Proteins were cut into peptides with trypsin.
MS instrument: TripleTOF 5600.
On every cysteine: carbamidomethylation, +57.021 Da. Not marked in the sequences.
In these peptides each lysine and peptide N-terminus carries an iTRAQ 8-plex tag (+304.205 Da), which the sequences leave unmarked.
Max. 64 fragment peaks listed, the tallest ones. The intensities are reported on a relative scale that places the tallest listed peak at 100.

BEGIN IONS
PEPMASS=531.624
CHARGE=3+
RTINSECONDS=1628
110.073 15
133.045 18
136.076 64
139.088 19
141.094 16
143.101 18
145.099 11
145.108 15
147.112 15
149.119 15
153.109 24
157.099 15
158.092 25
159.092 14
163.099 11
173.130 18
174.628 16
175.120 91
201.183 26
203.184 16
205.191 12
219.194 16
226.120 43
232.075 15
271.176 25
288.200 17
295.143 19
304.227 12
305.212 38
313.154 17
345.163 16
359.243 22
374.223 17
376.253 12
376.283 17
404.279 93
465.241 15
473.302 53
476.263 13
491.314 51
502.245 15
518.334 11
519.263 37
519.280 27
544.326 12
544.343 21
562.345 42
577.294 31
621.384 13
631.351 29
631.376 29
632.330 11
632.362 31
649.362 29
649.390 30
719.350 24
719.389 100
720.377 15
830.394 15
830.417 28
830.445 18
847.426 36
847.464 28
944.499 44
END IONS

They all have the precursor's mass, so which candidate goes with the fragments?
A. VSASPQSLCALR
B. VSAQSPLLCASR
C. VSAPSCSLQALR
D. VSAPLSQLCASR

Option: A; peptide: VSASPQSLCALR.

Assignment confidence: highly likely
Peak annotations: 719.389 is y(6) | 404.279 is b(1) | 175.120 is y(1) | 473.302 is b(2)-H2O | 491.314 is b(2) | 944.499 is y(8) | 226.120 is PQ internal | 562.345 is b(3) | 305.212 is cleaved tag | 519.263 is y(4) | 632.362 is y(5) | 649.390 is b(4) | 631.376 is b(4)-H2O | 830.417 is y(7)-NH3 | 271.176 is y(2)-NH3 | 158.092 is y(1)-NH3 | 359.243 is y(3) | 544.343 is b(3)-H2O | 295.143 is SPQ-H2O internal | 133.045 is Imm-C(cam) | 313.154 is SPQ internal | 288.200 is y(2) | 376.283 is a(1) | 502.245 is y(4)-NH3 | 232.075 is CA internal | 621.384 is a(4)